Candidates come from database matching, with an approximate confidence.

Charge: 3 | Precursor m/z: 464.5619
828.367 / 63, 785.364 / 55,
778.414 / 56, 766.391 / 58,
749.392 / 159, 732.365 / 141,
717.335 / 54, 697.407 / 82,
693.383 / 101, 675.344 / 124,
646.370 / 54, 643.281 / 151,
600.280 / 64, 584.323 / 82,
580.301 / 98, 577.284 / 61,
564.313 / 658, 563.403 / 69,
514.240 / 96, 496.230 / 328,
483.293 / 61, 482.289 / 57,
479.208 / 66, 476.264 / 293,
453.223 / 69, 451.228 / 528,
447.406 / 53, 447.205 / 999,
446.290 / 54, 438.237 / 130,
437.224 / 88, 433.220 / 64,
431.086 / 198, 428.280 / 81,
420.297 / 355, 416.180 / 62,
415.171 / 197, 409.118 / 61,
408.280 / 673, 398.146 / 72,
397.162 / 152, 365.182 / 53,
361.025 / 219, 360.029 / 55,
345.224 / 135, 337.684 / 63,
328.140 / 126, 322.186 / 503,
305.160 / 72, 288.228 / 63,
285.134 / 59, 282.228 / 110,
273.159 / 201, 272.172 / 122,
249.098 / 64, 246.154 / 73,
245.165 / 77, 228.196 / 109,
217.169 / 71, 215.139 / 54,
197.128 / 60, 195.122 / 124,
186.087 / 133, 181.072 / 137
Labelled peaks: 181.07 = b1, 305.16 = y2-17, 322.19 = y2, 328.14 = b2, 337.68 = y5-18(2+), 397.16 = b3-18, 415.17 = b3, 433.22 = y3-18, 451.23 = y3, 496.23 = b4-18, 514.24 = b4, 564.31 = y4, 600.28 = b10-18(2+), 643.28 = b5, 675.34 = y5-17, 732.37 = y6-17, 749.39 = y6, 828.37 = b7
First choice: [Carbamyl]-HFSVEGQLEFR (99%)
Modifications: carbamylation on the N-terminus; Chemical formula: C62H90N18O19; Theoretical neutral mass: 1390.6630 Da; Precursor error: +0.7 ppm; Explained intensity: 38%; Bond coverage: 8 of 10; Observed mass: 1390.664 Da; Residues whose order the peaks leave open: G6-Q7, F10-R11

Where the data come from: Organism: Homo sapiens. Sample conditions: strain: BT-474; material: cultured breast cancer cells; extract: full proteome, hydrophilic strong anion exchange fractionation; fraction: 13. Enzyme: trypsin. The experiment used HCD for fragmentation.